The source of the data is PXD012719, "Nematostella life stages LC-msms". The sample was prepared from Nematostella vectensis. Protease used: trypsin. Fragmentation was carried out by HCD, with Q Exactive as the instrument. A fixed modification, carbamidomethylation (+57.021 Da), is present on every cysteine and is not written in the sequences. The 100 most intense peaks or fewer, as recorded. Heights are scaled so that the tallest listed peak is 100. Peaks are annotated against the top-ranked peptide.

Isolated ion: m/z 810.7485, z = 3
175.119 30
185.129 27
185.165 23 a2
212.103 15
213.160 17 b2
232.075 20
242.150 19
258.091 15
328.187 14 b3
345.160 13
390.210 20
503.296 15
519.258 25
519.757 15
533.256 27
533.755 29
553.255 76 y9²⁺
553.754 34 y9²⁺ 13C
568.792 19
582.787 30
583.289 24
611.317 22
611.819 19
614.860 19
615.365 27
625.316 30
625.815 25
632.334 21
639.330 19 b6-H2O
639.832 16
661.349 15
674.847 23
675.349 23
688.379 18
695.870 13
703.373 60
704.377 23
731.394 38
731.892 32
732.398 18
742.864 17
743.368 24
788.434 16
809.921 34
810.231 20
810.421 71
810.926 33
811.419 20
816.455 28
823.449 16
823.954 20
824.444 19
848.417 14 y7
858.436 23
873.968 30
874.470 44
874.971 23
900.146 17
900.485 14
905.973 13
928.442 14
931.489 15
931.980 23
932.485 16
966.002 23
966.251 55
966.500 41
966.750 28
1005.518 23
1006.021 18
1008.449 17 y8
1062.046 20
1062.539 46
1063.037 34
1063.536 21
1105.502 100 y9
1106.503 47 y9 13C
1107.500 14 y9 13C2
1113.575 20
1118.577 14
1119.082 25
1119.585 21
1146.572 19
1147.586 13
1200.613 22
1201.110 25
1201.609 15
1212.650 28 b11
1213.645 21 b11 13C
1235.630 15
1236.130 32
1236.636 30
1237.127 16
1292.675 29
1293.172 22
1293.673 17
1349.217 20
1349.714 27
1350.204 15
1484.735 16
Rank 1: VLDLSENKLEAIPCELADCLK 0.99
Modifications: only the fixed ones
Monoisotopic mass: 2429.2182 Da
Error: +2.2 ppm
Explained intensity: 17%
Protein's organism: Nematostella vectensis
Precursor neutral mass: 2429.224 Da
Order not shown by the fragments: V1-L2, L4-A11, E15-K21